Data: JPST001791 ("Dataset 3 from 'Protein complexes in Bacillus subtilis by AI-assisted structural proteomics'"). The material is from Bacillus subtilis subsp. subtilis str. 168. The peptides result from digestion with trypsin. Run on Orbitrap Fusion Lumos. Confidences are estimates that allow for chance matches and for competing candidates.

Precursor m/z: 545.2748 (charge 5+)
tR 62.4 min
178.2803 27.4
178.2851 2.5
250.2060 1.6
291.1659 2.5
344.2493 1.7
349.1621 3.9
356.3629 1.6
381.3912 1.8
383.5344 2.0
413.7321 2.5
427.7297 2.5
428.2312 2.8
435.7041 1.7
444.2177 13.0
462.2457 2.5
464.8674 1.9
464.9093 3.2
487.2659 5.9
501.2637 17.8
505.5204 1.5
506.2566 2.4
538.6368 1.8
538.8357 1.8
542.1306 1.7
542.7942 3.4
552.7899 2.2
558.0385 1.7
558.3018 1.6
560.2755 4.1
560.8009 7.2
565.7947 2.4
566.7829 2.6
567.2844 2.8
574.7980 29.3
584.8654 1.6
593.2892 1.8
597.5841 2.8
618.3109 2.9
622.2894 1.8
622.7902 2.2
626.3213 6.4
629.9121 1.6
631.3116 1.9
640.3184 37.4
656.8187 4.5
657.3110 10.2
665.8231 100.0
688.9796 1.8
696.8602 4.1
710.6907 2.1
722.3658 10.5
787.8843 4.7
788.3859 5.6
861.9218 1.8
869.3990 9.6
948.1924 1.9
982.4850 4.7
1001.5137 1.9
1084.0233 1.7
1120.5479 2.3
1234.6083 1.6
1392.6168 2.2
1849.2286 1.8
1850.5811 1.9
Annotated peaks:
  291.1659 y3
  349.1621 PNH internal
  383.5344 b10+++
  427.7297 b8++
  444.2177 y12+++
  462.2457 IPNH internal
  464.9093 b12+++
  501.2637 b9++
  506.2566 y5
  560.2755 y10++
  565.7947 b10-H2O++
  574.7980 b10++
  593.2892 y6
  631.3116 b11-H2O++
  640.3184 b11++
  656.8187 y12-H2O++
  657.3110 y12-NH3++
  665.8231 y12++
  696.8602 b12++
  710.6907 b18+++
  722.3658 y13++
  787.8843 y14++
  788.3859 y14++ 13C
  869.3990 y8
  982.4850 y9
  1001.5137 b9
Candidate: HTKPGGYLFFMIPNHLFESSQSGK - strong
Modified residues: none
Share of listed intensity explained: 71%
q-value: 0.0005
Species: Bacillus subtilis
Order taken from the database: H1-L8, P13-N14, F17-E18, S20-Q21, S22-K24